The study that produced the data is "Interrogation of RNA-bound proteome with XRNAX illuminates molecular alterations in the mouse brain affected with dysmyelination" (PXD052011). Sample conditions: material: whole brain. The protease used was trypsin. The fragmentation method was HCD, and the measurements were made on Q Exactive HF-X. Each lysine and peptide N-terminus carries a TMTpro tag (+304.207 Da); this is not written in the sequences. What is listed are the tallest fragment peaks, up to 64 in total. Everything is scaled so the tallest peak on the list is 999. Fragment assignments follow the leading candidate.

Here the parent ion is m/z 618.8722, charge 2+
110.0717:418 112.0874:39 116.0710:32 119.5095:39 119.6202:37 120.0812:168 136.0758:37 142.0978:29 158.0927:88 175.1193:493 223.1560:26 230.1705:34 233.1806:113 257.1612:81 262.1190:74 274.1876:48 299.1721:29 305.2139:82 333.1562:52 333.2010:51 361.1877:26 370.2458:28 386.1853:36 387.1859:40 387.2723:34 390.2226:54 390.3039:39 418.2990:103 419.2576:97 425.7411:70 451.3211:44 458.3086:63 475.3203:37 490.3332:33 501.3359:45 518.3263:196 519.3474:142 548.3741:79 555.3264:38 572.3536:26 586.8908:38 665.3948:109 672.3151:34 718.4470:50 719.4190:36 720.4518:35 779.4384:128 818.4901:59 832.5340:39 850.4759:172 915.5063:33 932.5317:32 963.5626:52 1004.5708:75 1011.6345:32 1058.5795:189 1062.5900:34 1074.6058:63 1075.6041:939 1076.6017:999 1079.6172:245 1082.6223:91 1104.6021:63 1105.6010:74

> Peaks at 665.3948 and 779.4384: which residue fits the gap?
Spacing 114.0436 -> asparagine (N), residue mass 114.0429.

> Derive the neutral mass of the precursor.
1235.730 Da, i.e. (m/z − 1.00728) × 2.

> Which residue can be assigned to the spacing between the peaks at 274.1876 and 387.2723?
Gap 113.0847: leucine or isoleucine (L/I), residue mass 113.0841.

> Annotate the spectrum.
  112.0874 immonium R-NH3
  120.0812 immonium F
  158.0927 y1-NH3
  175.1193 y1
  257.1612 y2-NH3
  274.1876 y2
  299.1721 int NAL
  305.2139 tag ion
  333.1562 int FNA
  361.1877 int VFN
  370.2458 y3-NH3
  387.2723 y3
  419.2576 b1
  458.3086 y4
  490.3332 a2
  518.3263 b2
  555.3264 y5-NH3
  572.3536 y5
  665.3948 b3
  719.4190 y6
  779.4384 b4
  818.4901 y7
  850.4759 b5
  963.5626 b6

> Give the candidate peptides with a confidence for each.
NVFNALVR
Reliability: near certain, 99%